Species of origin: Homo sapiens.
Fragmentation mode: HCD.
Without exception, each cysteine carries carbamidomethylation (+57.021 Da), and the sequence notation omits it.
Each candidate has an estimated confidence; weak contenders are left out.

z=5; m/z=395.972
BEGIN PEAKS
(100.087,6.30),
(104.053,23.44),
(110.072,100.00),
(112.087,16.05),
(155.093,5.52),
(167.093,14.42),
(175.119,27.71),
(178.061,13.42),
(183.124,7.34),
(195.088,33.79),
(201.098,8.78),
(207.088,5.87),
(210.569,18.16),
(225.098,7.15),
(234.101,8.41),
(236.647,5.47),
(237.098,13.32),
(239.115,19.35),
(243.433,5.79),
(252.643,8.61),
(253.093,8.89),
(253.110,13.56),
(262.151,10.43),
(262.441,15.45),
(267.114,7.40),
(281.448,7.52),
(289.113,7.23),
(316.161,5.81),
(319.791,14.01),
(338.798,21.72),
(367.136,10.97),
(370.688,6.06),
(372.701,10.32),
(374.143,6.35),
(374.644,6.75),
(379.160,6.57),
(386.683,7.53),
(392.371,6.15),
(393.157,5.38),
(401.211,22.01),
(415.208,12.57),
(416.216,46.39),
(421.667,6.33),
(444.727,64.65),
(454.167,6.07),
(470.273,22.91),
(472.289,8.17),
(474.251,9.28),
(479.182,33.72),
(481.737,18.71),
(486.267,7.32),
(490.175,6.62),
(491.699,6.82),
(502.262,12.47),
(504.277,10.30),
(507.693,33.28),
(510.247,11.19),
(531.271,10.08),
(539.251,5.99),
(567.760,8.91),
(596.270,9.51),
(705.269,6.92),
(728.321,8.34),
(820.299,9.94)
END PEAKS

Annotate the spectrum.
{"immonium M": 104.05, "immonium H": 110.07, "immonium R-NH3": 112.09, "GH-CO internal": 167.09, "y1": 175.12, "GH internal": 195.09, "a2": 225.10, "b7+++": 243.43, "b2": 253.09, "b8+++": 262.44, "b9+++": 281.45, "b10+++": 319.79, "b4": 367.14, "prec-H2O^5": 392.37, "b8++": 393.16, "y6++": 401.21, "b9++": 421.67, "y7++": 444.73, "b10++": 479.18, "y8++": 510.25, "y4": 531.27, "y9++": 567.76, "y10++": 596.27, "y13-NH3++": 728.32}

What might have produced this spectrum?
HDGGHSHGGDMSNRPVCR
Match probability: 99%
Other candidates: none

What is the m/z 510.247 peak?
The identity of the m/z 510.247 peak is y8++: the last 8 residues (MSNRPVCR), charge 2+.

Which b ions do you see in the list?
b2, b4, b7, b8, b9 and b10.